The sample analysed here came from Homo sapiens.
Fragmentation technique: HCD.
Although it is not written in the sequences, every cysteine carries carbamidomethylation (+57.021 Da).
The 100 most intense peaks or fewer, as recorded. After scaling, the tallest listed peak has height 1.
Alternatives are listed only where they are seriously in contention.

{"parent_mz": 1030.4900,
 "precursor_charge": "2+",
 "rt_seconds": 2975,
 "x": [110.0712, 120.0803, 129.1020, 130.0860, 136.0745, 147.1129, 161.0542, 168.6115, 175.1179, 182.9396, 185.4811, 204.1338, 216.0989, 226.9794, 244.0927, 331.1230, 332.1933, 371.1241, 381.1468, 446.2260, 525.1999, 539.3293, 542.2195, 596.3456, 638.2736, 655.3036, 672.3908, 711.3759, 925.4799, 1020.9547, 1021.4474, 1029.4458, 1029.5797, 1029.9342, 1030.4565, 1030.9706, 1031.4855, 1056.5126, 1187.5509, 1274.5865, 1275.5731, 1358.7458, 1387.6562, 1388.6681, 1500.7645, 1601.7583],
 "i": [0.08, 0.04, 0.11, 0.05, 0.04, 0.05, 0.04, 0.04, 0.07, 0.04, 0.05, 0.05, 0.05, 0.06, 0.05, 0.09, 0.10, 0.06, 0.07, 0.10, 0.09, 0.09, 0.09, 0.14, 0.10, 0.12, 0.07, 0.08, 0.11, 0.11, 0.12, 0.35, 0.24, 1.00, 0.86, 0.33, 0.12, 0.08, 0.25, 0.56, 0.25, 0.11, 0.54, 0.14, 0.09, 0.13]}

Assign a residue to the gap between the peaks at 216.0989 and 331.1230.
Spacing 115.0241 -> aspartate (D), residue mass 115.0269.

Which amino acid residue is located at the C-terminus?
Lysine, K.

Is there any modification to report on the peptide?
Negative.

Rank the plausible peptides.
TNDGATILSMMDVDHQIAK
Match confidence: 0.99
Close rivals: none in contention

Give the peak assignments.
| m/z | ion |
|---|---|
| 147.11 | y1 |
| 596.35 | y5 |
| 711.38 | y6 |
| 925.48 | y8 |
| 1056.51 | y9 |
| 1187.55 | y10 |
| 1274.59 | y11 |
| 1387.66 | y12 |
| 1500.76 | y13 |
| 216.10 | b2 |
| 331.12 | b3 |
| 129.10 | y1-H2O |
| 130.09 | y1-NH3 |
| 371.12 | b4-NH3 |
| 542.22 | b6-H2O |
| 655.30 | b7-H2O |
| 244.09 | internal DGA |
| 110.07 | H immonium |
| 1388.67 | y12 isotope |